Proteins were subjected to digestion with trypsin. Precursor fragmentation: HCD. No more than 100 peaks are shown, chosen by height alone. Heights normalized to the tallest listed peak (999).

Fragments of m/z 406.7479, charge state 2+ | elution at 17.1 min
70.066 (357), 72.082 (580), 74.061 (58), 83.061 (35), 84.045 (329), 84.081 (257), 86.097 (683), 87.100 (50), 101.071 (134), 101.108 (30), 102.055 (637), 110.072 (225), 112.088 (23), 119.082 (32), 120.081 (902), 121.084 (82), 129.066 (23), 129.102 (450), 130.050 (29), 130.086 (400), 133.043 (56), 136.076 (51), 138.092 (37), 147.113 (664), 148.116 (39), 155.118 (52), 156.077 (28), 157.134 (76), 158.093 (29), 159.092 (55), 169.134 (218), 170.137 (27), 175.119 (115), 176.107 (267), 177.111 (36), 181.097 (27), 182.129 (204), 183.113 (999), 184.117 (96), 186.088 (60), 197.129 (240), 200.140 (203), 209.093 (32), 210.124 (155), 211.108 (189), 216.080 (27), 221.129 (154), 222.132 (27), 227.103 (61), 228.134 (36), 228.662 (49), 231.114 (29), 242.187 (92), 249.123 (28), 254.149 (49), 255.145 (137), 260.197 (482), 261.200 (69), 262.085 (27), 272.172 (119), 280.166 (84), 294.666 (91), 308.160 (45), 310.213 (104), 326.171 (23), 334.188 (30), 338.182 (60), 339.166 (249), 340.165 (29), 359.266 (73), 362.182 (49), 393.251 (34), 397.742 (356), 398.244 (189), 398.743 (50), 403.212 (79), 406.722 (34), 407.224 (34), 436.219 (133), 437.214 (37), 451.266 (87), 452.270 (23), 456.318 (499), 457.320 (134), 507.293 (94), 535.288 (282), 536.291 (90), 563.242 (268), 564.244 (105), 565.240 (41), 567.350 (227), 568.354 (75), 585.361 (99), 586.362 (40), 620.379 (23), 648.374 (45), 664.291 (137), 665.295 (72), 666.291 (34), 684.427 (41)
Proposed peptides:
#1 QVEPVLK, 99%
Mods: none
Chemical formula: C37H65N9O11
Calculated monoisotopic mass: 811.4804 Da
Precursor mass error: +1.1 ppm
Intensity explained: 62%
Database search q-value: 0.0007
Labelled peaks:
ion	m/z
imm. L/I	86.097
y1	147.113
imm. E	102.055
imm. V	72.082
y4	456.318
y2	260.197
y1-H2O	129.102
y1-NH3	130.086
imm. P	70.066
prec-H2O^2	397.742
imm. E-H2O	84.045
b5-H2O	535.288
imm. K-NH3	84.081
b3-H2O	339.166
PV internal	197.129
y5-H2O	567.350
PV-CO internal	169.134
a2	200.140
b2-NH3	211.108
prec-H2O^2 13C	398.244
b2-H2O	210.124
y4 13C	457.320
a1	101.071
b4-H2O	436.219
PVL internal	310.213
y5	585.361
y2-H2O	242.187
b5-H2O 13C	536.291
y5-H2O 13C	568.354
y3	359.266
y2 13C	261.200
EP internal	227.103
prec-H2O^2 13C2	398.743
imm. L/I 13C	87.100
y4^2	228.662
VEP-H2O internal	308.160
b6-H2O	648.374
y6	684.427
y5 13C	586.362
y1 13C	148.116
b2	228.134
EP-H2O internal	209.093
imm. K	101.108
PV-CO internal 13C	170.137
VEP internal	326.171